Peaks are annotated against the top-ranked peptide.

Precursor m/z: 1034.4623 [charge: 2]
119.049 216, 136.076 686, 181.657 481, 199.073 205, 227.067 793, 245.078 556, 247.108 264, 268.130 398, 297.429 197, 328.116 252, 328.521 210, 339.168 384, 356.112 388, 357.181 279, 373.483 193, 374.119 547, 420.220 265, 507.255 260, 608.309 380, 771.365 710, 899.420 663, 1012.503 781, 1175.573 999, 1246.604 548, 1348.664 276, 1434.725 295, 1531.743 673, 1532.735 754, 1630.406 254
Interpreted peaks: y_4 (420.220) | y_5 (507.255) | y_6 (608.309) | y_7 (771.365) | y_8 (899.420) | y_9 (1012.503) | y_10 (1175.573) | y_11 (1246.604) | y_14 (1531.743) | b_2 (245.078) | b_3 (374.119) | b_2-H2O (227.067) | b_3-H2O (356.112) | Imm-Y (136.076) | y_14 M+1 (1532.735)
Proposed peptide: EDEYPSTAYLQYTSGSTR (confidence 99%)
Chemical formula: C89H130N22O35
Matched intensity: 70%
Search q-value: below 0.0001
From protein: Long-chain-fatty-acid--AMP ligase FadD28 (fadD28, P9WQ59)
Organism: Mycobacterium tuberculosis
Neutral mass: 2066.910 Da
Order not shown by the fragments: E1-D2, P5-T7, G15-R18

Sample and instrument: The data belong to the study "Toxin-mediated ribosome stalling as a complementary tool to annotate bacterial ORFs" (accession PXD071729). Sample from Mycobacterium tuberculosis H37Rv. Digest: trypsin. The spectra were recorded on Orbitrap Eclipse.